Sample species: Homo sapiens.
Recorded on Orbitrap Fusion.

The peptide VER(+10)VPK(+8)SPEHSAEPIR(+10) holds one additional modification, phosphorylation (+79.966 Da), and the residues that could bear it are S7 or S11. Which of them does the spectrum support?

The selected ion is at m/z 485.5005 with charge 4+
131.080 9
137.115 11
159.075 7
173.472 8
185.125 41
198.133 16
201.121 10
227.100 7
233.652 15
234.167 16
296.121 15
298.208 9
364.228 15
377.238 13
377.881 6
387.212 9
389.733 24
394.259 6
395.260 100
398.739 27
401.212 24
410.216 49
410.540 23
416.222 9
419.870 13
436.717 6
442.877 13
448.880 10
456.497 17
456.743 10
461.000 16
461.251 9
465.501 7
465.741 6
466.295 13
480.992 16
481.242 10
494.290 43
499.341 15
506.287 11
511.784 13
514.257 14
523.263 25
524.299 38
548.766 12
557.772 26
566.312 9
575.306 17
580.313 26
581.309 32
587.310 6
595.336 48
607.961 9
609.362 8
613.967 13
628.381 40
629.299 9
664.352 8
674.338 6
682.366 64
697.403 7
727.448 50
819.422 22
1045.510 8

S7 carries the modification: VER(+10)VPK(+8)S(ph)PEHSAEPIR(+10). Take y7²⁺ at 410.216, y9²⁺ at 523.263 and y6 at 682.366: this evidence fits S7 and not S11.

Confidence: confident
Identified fragments: 185.125 y1; 298.208 y2; 395.260 y3; 198.133 y3²⁺; 524.299 y4; 595.336 y5; 682.366 y6; 819.422 y7; 410.216 y7²⁺; 1045.510 y9; 523.263 y9²⁺; 613.967 y15³⁺; 494.290 b4; 727.448 b6; 364.228 b6²⁺; 629.299 b10²⁺; 419.870 b10³⁺; 448.880 b11³⁺; 506.287 y4-H2O; 664.352 y6-H2O; 401.212 y7-H2O²⁺; 514.257 y9-H2O²⁺; 557.772 y10-H3PO4²⁺; 398.739 b7-H3PO4²⁺; 511.784 b9-H3PO4²⁺; 580.313 b10-H3PO4²⁺; 201.121 a2; 466.295 a4; 461.000 p-H3PO4⁴⁺; 480.992 p-H2O⁴⁺; 481.242 p-NH3⁴⁺; 131.080 SA-CO internal; 159.075 SA internal; 227.100 PE internal; 234.167 PK(+8) internal; 499.341 R(+10)VPK(+8) internal; 461.251 p-H3PO4⁴⁺ iso1